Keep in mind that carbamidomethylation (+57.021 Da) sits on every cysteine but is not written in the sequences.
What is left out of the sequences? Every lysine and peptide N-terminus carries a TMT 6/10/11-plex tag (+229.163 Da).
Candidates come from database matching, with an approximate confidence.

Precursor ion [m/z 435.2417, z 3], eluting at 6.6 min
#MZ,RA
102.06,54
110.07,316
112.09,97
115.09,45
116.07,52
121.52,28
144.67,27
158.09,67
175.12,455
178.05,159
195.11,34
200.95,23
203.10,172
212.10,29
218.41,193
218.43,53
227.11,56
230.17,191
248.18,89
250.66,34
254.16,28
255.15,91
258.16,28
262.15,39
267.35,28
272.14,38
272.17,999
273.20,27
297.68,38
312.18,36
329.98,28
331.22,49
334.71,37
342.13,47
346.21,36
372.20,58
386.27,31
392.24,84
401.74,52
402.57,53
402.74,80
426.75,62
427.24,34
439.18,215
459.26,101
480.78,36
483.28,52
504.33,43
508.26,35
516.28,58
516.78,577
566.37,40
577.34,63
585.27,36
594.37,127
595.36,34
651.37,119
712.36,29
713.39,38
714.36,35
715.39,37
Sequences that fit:
#1 RAHPPEDPR, probability 95%
Chemical formula: C53[13C]4H91N18[15N]O16
Calculated monoisotopic mass: 1302.6996 Da
Bond coverage: 6 of 8
Protein match: Double PHD fingers 2 (Dpf2, A0ABK0LDI8)
Location: 84-92
Taxon: Rattus norvegicus
Stretches of unproven order: A2-H3, P5-E6
Fragment matches: 175.12 = y1 +R | 272.17 = y2 +P | 386.27 = b1 +R | 594.37 = b3 +AH | 297.68 = b3 2+ | 346.21 = b4 2+ +P | 459.26 = b6 2+ +PE | 516.78 = b7 2+ +D | 158.09 = y1-NH3 | 254.16 = y2-H2O | 255.15 = y2-NH3 | 577.34 = b3-NH3 | 508.26 = b7-NH3 2+ | 566.37 = a3 | 195.11 = int. PP | 342.13 = int. PED | 439.18 = int. PPED | 102.06 = Imm-E | 110.07 = Imm-H | 112.09 = Imm-R-NH3 | 230.17 = cleaved tag

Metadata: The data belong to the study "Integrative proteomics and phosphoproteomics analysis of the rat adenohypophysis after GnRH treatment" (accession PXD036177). The analysed material came from Rattus norvegicus. Experimental condition: material: adenohypophysis; multiplexed conditions: negative control and GnRH (gonadorelin) treated. The peptides result from digestion with trypsin. Data were collected with HCD fragmentation on Q Exactive HF.